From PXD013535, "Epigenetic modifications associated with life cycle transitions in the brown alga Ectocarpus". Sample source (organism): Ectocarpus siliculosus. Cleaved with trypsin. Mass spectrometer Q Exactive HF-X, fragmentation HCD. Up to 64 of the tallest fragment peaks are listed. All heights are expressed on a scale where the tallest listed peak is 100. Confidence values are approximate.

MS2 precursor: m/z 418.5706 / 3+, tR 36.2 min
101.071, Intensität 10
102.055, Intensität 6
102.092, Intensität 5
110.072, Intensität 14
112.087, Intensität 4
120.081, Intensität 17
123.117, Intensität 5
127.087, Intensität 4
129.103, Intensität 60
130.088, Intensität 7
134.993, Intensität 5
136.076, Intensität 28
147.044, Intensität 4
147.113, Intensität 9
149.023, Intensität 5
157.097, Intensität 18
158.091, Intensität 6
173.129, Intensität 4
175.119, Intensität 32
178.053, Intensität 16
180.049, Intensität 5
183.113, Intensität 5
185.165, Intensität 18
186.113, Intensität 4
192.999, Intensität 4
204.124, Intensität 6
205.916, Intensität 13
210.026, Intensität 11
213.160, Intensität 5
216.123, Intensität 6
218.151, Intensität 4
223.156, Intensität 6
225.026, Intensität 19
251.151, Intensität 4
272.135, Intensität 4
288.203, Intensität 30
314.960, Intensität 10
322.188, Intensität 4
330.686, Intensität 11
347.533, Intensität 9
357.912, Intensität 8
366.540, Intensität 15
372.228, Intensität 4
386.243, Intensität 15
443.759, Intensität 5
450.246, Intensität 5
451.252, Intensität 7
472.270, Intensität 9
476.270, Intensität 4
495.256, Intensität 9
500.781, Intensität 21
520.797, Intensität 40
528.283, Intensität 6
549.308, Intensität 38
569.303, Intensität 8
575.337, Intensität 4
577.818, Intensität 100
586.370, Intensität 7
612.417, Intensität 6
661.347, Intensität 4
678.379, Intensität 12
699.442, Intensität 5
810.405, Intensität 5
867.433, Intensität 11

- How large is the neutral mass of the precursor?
  The calculation (m/z − 1.00728) × 3 returns 1252.690 Da.

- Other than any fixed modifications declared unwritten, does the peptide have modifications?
  No reportable modification.

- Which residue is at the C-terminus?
  Arginine, i.e. R.

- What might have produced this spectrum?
  VGPNDRVVELR
Match probability: 0.99

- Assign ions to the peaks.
  102.055 → immonium E
112.087 → immonium R-NH3
129.103 → a_2
157.097 → b_2
158.091 → y_1-NH3
175.119 → y_1
272.135 → int DR
288.203 → y_2
366.540 → y_9+++
386.243 → y_6++
443.759 → y_7++
500.781 → y_8++
549.308 → y_9++
569.303 → y_10-NH3++
577.818 → y_10++